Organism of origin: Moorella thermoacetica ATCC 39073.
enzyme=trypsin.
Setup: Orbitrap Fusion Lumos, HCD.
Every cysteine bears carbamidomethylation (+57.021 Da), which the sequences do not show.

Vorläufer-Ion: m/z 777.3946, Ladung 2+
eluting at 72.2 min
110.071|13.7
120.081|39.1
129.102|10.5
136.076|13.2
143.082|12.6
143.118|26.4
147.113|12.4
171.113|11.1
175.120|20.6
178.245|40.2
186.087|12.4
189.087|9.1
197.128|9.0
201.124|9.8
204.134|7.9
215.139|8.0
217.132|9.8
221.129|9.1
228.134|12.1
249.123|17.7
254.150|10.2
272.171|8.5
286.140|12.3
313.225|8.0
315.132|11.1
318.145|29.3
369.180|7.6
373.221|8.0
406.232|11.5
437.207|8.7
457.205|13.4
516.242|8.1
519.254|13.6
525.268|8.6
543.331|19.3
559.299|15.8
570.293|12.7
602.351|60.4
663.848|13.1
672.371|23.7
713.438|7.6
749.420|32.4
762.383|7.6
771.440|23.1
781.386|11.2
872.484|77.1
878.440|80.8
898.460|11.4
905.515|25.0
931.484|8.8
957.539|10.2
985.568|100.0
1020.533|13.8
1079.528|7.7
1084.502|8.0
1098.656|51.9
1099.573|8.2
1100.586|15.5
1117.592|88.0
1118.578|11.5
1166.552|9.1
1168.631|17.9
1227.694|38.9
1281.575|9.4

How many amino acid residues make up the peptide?
Peptide length = 15 residues.

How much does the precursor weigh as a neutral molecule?
Applying (m/z − 1.00728) × 2 yields 1552.775 Da.

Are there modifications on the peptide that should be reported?
The answer is no.

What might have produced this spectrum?
STFTPDGVFPVGTTK
Match confidence: very strong

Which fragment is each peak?
1117.59 is y11+ | 602.35 is y6+ | 120.08 is imm(F) | 749.42 is y7+ | 318.15 is b3-H2O+ | 905.52 is y9+ | 559.30 is y11++ | 1020.53 is y10+ | 147.11 is y1+ | 406.23 is y4+ | 129.10 is y1-H2O+ | 254.15 is PVG internal | 189.09 is b2+ | 437.21 is b4+ | 1099.57 is y11-H2O+ | 516.24 is b5-H2O+ | 369.18 is PDGV internal